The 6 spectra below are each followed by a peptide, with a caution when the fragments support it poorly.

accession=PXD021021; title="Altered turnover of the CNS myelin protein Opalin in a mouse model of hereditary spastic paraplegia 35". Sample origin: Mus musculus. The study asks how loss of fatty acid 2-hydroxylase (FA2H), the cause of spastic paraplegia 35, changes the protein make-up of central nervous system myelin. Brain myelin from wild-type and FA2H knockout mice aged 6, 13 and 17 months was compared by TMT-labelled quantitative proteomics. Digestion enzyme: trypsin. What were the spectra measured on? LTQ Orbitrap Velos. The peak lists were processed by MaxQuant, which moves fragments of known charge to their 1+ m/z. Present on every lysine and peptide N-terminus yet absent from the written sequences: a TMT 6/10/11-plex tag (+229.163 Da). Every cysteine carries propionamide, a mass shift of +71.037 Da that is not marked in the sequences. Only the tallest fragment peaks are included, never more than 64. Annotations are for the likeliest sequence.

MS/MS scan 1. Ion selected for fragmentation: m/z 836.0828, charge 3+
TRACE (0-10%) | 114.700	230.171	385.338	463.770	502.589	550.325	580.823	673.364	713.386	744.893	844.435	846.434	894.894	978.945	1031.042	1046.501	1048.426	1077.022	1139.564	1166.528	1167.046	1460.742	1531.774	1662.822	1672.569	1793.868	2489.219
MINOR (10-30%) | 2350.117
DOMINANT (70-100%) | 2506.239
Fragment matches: 550.325: y2+ +CK, 713.386: y3+ +Y, 844.435: y4+ +M, 1046.501: y6+ +AM, 580.823: b6++, 673.364: b8++ +GQ, 1460.742: b9+ +D, 1531.774: b10+ +A, 1662.822: b11+ +M, 1793.868: b12+ +M, 2506.239: prec+, 230.171: tag ion
Possible identities:
- SENKNEGQDAMMYCK | 99%

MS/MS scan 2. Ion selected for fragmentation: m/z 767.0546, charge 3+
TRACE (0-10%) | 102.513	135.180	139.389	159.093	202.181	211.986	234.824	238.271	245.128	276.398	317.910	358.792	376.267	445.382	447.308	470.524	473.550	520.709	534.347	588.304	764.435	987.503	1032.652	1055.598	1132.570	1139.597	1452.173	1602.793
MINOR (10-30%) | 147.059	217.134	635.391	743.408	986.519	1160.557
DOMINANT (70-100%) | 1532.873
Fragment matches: 447.308: y2+ +AK, 534.347: y3+ +S, 635.391: y4+ +T, 764.435: y5+ +E, 1139.597: y8+ +PFM, 743.408: b5+, 986.519: b7+ +WG, 1160.557: b8+ +C, 1132.570: a8+, 159.093: imm. W
Possible identities:
- ALAEEWGCPFMETSAK | 90%

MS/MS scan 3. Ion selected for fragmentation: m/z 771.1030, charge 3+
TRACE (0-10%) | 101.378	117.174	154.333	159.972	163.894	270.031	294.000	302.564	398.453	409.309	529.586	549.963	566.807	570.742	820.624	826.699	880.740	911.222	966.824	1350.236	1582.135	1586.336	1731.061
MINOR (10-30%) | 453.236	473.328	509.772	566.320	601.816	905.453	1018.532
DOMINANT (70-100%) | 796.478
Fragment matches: 473.328: y2+ +PK, 796.478: y5+ +PPE, 905.453: b6+, 1018.532: b7+ +I
Possible identities:
- NVFDEAILAALEPPEPK | 90%

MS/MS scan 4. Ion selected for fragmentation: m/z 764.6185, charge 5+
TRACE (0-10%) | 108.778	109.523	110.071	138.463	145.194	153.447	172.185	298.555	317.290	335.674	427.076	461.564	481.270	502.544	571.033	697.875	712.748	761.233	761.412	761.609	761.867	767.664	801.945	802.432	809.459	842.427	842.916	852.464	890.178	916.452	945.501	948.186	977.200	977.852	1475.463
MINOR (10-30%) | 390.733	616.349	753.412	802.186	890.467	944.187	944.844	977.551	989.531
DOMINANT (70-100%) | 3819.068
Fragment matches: 842.427: y13++, 944.187: y21+++, 977.200: y22+++ +V, 616.349: b4+, 753.412: b5+ +H, 890.467: b6+ +H, 989.531: b7+ +V, 697.875: b10++ +YLE, 712.748: b15+++, 944.844: b22+++, 761.412: y4-H2O+, 3819.068: prec+, 110.071: imm. H
Possible identities:
- ALSDHHVYLEGTLLKPNMVTPGHACTQK | 90%

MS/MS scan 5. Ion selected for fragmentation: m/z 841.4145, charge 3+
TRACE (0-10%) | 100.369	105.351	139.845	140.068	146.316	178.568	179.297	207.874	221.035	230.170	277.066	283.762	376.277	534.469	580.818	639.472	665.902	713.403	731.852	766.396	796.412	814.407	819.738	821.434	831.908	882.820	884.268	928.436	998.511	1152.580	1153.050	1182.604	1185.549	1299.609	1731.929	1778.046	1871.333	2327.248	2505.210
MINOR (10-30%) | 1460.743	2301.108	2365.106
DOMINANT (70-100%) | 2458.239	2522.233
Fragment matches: 376.277: y1+ +K, 580.818: b6++, 1460.743: b9+ +GQD, 766.396: b10++ +A, 831.908: b11++ +M, 2522.233: prec+, 230.170: tag ion
Possible identities:
- SENKNEGQDAMM[Oxidation]YCK | 75%
- SENKNEGQDAM[Oxidation]MYCK | 10%
Same sequence; the site is what is uncertain.

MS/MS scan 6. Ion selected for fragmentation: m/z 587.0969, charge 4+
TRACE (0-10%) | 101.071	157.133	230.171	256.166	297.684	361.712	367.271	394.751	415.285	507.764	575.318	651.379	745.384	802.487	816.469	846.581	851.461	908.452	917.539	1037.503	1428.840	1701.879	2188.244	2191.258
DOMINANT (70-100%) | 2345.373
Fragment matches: 394.751: y4++, 917.539: y5+ +E, 415.285: b3++ +KLE, 1428.840: b8+, 2345.373: prec+, 101.071: imm. Q, 230.171: tag ion
Possible identities:
- KLEELELDEQQRK | 70%
- other | 30%